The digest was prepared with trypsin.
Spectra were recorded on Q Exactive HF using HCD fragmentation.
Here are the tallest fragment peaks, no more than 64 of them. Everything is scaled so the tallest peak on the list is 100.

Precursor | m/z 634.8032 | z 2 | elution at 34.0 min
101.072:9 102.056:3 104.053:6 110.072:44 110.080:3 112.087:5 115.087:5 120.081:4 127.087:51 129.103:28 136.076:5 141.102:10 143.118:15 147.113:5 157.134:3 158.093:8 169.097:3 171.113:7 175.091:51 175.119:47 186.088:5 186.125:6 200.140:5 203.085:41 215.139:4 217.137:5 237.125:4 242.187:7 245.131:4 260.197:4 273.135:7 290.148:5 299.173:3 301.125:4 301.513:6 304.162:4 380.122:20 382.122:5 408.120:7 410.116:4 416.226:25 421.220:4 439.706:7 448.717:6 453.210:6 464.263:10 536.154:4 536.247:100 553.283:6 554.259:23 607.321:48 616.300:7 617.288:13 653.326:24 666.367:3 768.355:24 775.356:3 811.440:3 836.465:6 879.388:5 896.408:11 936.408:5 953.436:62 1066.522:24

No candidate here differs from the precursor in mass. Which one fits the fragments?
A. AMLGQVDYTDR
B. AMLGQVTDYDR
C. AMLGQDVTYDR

Best fit: C

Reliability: very high
Identified fragments:
  101.072 imm(Q)
  104.053 imm(M)
  112.087 imm(R-NH3)
  136.076 imm(Y)
  143.118 int. LG-CO
  158.093 y1-NH3
  171.113 int. LG
  175.091 a2
  175.119 y1
  186.088 int. GQ
  203.085 b2
  217.137 int. ML-CO
  245.131 int. ML
  290.148 y2
  299.173 int. LGQ
  439.706 y7-H2O²⁺
  448.717 y7²⁺
  453.210 y3
  536.247 y4-H2O
  554.259 y4
  653.326 y5
  768.355 y6
  879.388 y7-NH3
  896.408 y7
  936.408 y8-NH3
  953.436 y8
  1066.522 y9